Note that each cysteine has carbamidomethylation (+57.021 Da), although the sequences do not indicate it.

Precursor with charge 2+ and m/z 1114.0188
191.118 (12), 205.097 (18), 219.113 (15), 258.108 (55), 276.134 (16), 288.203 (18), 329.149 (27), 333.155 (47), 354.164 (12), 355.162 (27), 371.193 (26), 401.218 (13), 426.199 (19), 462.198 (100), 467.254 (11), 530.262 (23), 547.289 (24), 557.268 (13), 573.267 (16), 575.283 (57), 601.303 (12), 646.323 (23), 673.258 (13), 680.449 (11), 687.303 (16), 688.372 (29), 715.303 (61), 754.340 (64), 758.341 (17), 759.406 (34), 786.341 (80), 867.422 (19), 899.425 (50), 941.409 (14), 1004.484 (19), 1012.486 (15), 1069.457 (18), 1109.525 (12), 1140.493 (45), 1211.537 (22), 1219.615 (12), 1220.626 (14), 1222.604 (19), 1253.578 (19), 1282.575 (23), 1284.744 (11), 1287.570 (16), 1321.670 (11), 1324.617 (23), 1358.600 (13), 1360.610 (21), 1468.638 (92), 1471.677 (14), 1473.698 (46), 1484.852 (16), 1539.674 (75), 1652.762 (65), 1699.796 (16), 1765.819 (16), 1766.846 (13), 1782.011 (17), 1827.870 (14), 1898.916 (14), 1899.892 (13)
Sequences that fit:
  GFQQ(+0.98)ILAGEYDHLPEQAFY, probability 0.98
Calculated mass: 2226.0269 Da | Explained intensity: 58% | Backbone bonds with an ion: 13 of 18 | Organism: Homo sapiens | Precursor neutral mass: 2226.023 Da
Peak labels: y2 (329.149); y6 (754.340); y7 (867.422); y8 (1004.484); y10 (1282.575); y12 (1468.638); y13 (1539.674); y14 (1652.762); b2 (205.097); b3 (333.155); b4 (462.198); b5 (575.283); b6 (688.372); b7 (759.406); b12 (1360.610); b13 (1473.698); b15 (1699.796); b16 (1827.870); b5-H2O (557.268); a5 (547.289); internal AF-CO (191.118); internal AF (219.113); internal QQ(+0.98) (258.108); internal FQ (276.134); internal PEQ (355.162); internal QQ(+0.98)I (371.193); internal PEQA (426.199); internal PEQAF (573.267)

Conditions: The sample was prepared from Homo sapiens. Sample details: run type: fraction series; material: cell lysate tryptic digest; method: 2D SCX-RP UHPLC-MS/MS, long gradients; fraction: SCX 20 mM salt step. Fragmented by HCD.